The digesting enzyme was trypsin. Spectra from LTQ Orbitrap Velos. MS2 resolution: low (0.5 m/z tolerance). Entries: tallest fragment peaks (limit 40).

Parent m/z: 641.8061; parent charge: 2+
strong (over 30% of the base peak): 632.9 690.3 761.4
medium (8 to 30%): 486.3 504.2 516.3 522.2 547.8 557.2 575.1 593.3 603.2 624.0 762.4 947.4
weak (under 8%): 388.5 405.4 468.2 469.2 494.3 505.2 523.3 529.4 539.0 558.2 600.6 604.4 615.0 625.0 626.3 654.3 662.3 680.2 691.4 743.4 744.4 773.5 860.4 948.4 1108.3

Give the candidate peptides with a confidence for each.
STM[+15.9949]SVASSQNVR [high]

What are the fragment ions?
m/z 516.3: y4
m/z 603.2: y5
m/z 690.3: y6
m/z 761.4: y7
m/z 860.4: y8
m/z 947.4: y9
m/z 547.8: y10++
m/z 522.2: b5
m/z 593.3: b6
m/z 680.2: b7
m/z 743.4: y7-H2O
m/z 504.2: b5-H2O
m/z 575.1: b6-H2O
m/z 662.3: b7-H2O
m/z 494.3: a5
m/z 632.9: precursor-H2O++
m/z 505.2: b5-H2O iso1
m/z 523.3: b5 iso1
m/z 604.4: y5 iso1
m/z 691.4: y6 iso1
m/z 762.4: y7 iso1
m/z 948.4: y9 iso1

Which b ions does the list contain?
b5, b6 and b7.